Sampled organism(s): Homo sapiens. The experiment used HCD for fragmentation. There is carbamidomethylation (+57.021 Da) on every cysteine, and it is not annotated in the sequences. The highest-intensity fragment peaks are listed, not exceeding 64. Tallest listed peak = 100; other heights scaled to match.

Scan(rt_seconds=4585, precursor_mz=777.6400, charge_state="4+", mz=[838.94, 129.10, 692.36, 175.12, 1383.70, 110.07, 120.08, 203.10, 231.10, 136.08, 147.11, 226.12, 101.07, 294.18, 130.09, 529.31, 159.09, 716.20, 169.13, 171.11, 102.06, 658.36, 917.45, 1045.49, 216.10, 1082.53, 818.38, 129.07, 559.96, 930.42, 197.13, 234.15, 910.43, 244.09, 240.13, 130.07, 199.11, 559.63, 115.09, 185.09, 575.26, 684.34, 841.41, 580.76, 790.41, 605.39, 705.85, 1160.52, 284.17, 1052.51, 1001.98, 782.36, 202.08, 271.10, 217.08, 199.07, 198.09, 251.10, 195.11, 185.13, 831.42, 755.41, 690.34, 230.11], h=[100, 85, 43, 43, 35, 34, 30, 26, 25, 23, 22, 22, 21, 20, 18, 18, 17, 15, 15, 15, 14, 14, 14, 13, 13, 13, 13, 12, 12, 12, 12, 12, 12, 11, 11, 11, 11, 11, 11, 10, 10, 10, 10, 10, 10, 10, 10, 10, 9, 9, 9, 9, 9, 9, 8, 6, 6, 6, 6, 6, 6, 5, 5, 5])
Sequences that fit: {"TETKDPSSGQEVATPPVPQLQVCEPKER": "90%"}
Chemical formula: C131H215N37O48S
Share of listed intensity explained: 40%
Cleavages seen: 10 of 27
Source protein: Apoptotic chromatin condensation inducer in the nucleus (ACIN1, Q9UKV3)
Species: Homo sapiens
Measured neutral mass: 3106.531 Da
Order not fixed by the main ion series: T1-E2, T3-D5, P6-E11, V12-T14, P15-V17, P18-Q21, P25-E27
Fragment ions: 101.07: immonium Q, 102.06: immonium E, 175.12: y1, 203.10: a2, 231.10: b2, 294.18: int. PPV, 529.31: y4, 559.63: y14+++, 559.96: y14+++ 13C, 575.26: b5, 580.76: b11++, 658.36: y5, 692.36: y11++, 818.38: y6, 838.94: y14++, 917.45: y7, 1383.70: y11